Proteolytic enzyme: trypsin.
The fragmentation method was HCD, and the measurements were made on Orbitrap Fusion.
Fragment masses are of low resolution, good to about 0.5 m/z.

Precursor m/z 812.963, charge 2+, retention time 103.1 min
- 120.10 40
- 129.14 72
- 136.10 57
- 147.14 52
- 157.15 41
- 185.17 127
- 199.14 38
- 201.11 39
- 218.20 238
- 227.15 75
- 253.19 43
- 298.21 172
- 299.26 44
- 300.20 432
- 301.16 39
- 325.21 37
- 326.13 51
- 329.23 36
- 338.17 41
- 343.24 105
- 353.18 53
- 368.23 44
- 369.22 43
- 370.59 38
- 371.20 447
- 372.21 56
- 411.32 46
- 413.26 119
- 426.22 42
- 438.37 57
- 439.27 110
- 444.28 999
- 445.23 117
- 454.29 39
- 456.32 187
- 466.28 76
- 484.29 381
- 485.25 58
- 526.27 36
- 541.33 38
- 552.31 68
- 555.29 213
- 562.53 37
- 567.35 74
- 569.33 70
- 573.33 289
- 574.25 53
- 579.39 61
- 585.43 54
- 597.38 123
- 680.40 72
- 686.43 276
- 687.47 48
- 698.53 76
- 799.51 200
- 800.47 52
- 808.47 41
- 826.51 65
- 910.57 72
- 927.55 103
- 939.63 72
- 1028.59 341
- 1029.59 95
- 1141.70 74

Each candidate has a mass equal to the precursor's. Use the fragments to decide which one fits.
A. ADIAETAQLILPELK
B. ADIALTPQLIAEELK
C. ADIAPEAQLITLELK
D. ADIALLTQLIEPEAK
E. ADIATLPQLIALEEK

D, peptide ADIALLTQLIEPEAK. Matching b and y ions: 5 for A, 6 for B, 6 for C, 16 for D and 4 for E.

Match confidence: 98%
Interpreted peaks: y1-18 (129.14) | y1 (147.14) | y2-17 (201.11) | y2 (218.20) | b3 (300.20) | y3-18 (329.23) | a4 (343.24) | b4-18 (353.18) | b4 (371.20) | b4 M+1 (372.21) | y4-18 (426.22) | y4 (444.28) | y4 M+1 (445.23) | a5 (456.32) | b5-18 (466.28) | b5 (484.29) | b5 M+1 (485.25) | y5-18 (555.29) | a6 (569.33) | y5 (573.33) | y5 M+1 (574.25) | b6-18 (579.39) | b6 (597.38) | b7-18 (680.40) | y6 (686.43) | y6 M+1 (687.47) | b7 (698.53) | y7 (799.51) | y7 M+1 (800.47) | b8-18 (808.47) | b8 (826.51) | y8-17 (910.57) | y8 (927.55) | b9 (939.63) | y9 (1028.59) | y9 M+1 (1029.59) | y10 (1141.70)